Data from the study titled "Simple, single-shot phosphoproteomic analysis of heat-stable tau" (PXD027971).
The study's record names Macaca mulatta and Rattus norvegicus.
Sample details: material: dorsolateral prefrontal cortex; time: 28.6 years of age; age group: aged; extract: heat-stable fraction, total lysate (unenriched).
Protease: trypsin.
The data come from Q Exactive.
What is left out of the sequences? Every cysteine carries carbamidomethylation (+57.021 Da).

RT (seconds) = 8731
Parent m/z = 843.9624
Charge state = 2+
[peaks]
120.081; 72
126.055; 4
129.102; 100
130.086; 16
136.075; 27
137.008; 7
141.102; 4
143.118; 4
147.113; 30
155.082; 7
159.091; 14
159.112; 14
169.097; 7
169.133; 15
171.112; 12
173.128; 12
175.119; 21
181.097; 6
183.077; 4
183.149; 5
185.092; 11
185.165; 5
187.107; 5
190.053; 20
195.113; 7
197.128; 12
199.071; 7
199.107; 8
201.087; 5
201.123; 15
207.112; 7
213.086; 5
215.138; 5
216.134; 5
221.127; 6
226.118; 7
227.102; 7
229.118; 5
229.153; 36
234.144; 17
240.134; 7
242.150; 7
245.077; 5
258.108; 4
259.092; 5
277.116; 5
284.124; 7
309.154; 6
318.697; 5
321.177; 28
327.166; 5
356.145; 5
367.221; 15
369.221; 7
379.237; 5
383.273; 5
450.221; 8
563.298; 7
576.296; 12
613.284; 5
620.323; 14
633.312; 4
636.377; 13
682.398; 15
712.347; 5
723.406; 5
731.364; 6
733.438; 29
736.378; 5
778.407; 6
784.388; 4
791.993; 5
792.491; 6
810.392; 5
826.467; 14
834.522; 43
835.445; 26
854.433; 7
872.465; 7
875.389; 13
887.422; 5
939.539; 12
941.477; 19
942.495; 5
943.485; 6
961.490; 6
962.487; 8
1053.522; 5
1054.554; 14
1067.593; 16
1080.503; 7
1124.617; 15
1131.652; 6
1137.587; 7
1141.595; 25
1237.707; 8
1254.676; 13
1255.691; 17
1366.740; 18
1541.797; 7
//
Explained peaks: {"147.113": "y1", "234.144": "y2", "321.177": "y3", "450.221": "y4", "563.298": "y5", "620.323": "y6", "383.273": "b3", "826.467": "b6", "939.539": "b7", "1067.593": "b8", "1124.617": "b9", "1237.707": "b10", "1366.740": "b11", "129.102": "y1-H2O", "130.086": "y1-NH3", "216.134": "y2-H2O", "731.364": "y7-NH3", "835.445": "precursor-NH3++", "159.091": "imm(W)"}
Putative peptide: RLLWEQLQGLESSK (near certain)
PTMs: none | Matched intensity: 30% | Bonds covered: 9 of 13 | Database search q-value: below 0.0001 | Observed mass: 1685.910 Da | Residues the ladder does not order: R1-L3, W4-Q6